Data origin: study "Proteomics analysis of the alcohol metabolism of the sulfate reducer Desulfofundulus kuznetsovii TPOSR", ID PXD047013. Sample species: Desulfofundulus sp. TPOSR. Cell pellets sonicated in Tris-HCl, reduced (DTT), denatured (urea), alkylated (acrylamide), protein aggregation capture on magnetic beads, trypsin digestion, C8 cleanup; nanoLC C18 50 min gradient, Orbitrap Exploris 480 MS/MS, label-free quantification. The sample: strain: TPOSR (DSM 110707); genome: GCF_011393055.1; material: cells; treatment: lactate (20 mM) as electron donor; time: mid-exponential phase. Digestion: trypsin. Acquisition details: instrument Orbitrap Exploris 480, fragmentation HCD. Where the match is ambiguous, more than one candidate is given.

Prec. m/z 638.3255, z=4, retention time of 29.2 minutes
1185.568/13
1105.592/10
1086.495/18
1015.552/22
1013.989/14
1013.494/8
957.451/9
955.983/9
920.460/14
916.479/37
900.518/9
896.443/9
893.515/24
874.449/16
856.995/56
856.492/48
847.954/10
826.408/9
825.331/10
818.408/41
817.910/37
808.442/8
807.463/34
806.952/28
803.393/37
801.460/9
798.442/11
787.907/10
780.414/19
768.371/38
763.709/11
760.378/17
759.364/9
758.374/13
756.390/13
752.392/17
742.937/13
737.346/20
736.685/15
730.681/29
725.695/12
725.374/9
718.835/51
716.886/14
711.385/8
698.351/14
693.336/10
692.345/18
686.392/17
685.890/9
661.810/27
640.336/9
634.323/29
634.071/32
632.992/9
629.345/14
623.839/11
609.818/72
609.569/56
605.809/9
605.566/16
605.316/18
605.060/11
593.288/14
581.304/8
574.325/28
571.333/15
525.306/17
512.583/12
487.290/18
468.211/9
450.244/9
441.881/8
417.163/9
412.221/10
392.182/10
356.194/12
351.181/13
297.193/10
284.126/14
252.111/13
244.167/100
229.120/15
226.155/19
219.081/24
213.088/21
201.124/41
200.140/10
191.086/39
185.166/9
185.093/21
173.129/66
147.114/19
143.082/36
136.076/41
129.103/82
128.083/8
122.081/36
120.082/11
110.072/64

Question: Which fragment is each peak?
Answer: y1 (147.114) | y2 (244.167) | y5 (487.290) | y6 (574.325) | y7 (711.385) | y7++ (356.194) | y8 (826.408) | y9 (957.451) | y10 (1086.495) | y11 (1185.568) | y11++ (593.288) | y12++ (661.810) | y13++ (718.835) | y14++ (768.371) | y14+++ (512.583) | y15++ (817.910) | y16++ (874.449) | y17++ (955.983) | y18++ (1013.494) | y20+++ (756.390) | y22++++ (609.569) | b2 (213.088) | b3 (284.126) | b4 (412.221) | b5 (525.306) | b6 (640.336) | b7 (803.393) | b8 (916.479) | b9 (1015.552) | b16++ (920.460) | b20+++ (736.685) | y1-H2O (129.103) | y2-H2O (226.155) | y14-H2O++ (759.364) | a2 (185.093) | p-NH3++++ (634.071) | PAK internal (297.193) | VNH internal (351.181) | IDY internal (392.182) | immonium H (110.072) | immonium Y (136.076) | y22++++ isotope (609.818) | p-NH3++++ isotope (634.323) | y15++ isotope (818.408) | y18++ isotope (1013.989)

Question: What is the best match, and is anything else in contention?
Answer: DPAKIDYLVVNHVEMDHSGSVPK - very high, 99%